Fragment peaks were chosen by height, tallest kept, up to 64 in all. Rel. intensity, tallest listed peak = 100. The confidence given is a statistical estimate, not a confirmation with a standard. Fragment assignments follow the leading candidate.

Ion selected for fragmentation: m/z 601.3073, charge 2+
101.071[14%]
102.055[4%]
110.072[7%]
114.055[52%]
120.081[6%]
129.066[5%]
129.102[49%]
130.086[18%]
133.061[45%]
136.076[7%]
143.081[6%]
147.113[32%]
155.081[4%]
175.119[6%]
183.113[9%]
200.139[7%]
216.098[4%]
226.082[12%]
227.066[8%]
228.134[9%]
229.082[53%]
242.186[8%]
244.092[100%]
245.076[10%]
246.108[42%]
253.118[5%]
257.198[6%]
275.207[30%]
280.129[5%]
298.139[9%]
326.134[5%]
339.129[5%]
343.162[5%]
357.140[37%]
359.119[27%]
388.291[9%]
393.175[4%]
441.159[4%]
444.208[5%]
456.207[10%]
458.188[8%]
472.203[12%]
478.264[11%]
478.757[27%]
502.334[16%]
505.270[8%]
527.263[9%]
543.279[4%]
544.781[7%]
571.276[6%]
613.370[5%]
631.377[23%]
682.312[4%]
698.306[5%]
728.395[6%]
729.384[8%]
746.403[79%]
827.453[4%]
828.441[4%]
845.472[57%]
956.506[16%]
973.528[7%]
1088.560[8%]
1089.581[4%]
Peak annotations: 147.113 y1+ | 275.207 y2+ | 388.291 y3+ | 502.334 y4+ | 631.377 y5+ | 746.403 y6+ | 845.472 y7+ | 973.528 y8+ | 1088.560 y9+ | 544.781 y9++ | 114.055 b1+ | 229.082 b2+ | 357.140 b3+ | 456.207 b4+ | 129.102 y1-H2O+ | 130.086 y1-NH3+ | 257.198 y2-H2O+ | 613.370 y5-H2O+ | 728.395 y6-H2O+ | 828.441 y7-NH3+ | 956.506 y8-NH3+ | 478.264 y8-H2O++ | 478.757 y8-NH3++ | 339.129 b3-H2O+ | 200.139 internal QV-CO | 216.098 internal DQ-CO | 227.066 internal DE-H2O | 228.134 internal QV | 242.186 internal LK | 244.092 internal DQ | 245.076 internal DE | 343.162 internal DQV | 359.119 internal DEN | 458.188 internal DQVD | 472.203 internal QVDE | 101.071 immonium Q | 102.055 immonium E
Assignment: [Acetyl]-ADQVDENLKK (0.99)
Modifications: acetylation on the N-terminus
Molecular formula: C50H84N14O20
Precursor error: +1.2 ppm
Share of listed intensity explained: 77%
Order not fixed by the main ion series: none

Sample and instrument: Source organism: Drosophila melanogaster. Proteolysis was carried out with trypsin. The spectra come from Q Exactive, and fragmentation was by HCD.